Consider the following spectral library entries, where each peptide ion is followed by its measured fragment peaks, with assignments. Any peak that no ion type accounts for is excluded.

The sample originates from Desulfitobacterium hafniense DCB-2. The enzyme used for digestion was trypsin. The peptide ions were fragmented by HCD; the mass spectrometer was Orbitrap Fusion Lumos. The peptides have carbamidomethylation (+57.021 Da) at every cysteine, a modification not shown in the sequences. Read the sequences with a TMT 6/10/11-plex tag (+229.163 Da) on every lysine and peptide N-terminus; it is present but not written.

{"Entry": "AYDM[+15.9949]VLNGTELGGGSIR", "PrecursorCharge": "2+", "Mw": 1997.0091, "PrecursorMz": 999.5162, "mz": [158.093,175.119,230.171,271.177,273.213,288.204,301.208,362.136,436.278,464.273,489.280,529.275,546.301,551.305,579.300,659.386,662.337,726.336,761.406,788.429,825.404,826.407,874.491,946.498,967.516,988.534,989.536,1043.516,1060.542,1061.544,1173.625,1174.628,1272.692,1273.697,1355.730,1470.759], "intensity": [7,40,82,8,35,7,52,6,28,20,6,9,11,16,100,27,32,10,29,11,6,6,13,18,5,8,8,8,17,18,18,26,13,18,29,7], "annotation": ["y1-NH3","y1","whole tag","y2-NH3","a1","y2","b1","int(DM[+15.9949]V)","a2","b2","y5","y6-NH3","y6","a3","b3","y7","b4-CH4SO","b4","b5-CH4SO","y8","b5","b5 iso1","b6-CH4SO","y10","precursor-CH4SO^2+","b7-CH4SO","b7-CH4SO iso1","y11-NH3","y11","y11 iso1","y12","y12 iso1","y13","y13 iso1","y14-CH4SO","y15-CH4SO"]}
Probability: 99%

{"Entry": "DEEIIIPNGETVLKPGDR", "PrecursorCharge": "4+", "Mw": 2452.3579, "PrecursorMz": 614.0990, "mz": [102.055,175.120,184.109,212.104,230.171,269.125,345.199,398.168,401.244,427.195,444.222,457.787,471.351,474.242,507.321,557.845,575.290,603.285,622.366,650.877,688.374,699.387,707.898,716.369,747.419,747.913,756.425,812.967,829.453,914.562,942.537,1013.633,1114.681,1300.744,1414.787], "intensity": [3,20,3,9,31,6,5,5,4,6,22,5,3,11,6,11,11,76,4,17,18,5,23,100,4,10,66,4,64,6,9,3,5,5,3], "annotation": ["imm(E)","y1","int(PN-CO)","int(PN)","whole tag","int(PNG)","b1","int(PNGE)","y5^2+","y4-NH3","y4","y6^2+","int(LK)","b2","y7^2+","y8^2+","a3","b3","y9^2+","y10^2+","a4","y11-NH3^2+","y11^2+","b4","y12-H2O^2+","y12-NH3^2+","y12^2+","y13^2+","b5","y6","b6","y7","y8","y10","y11"]}
Probability: 99%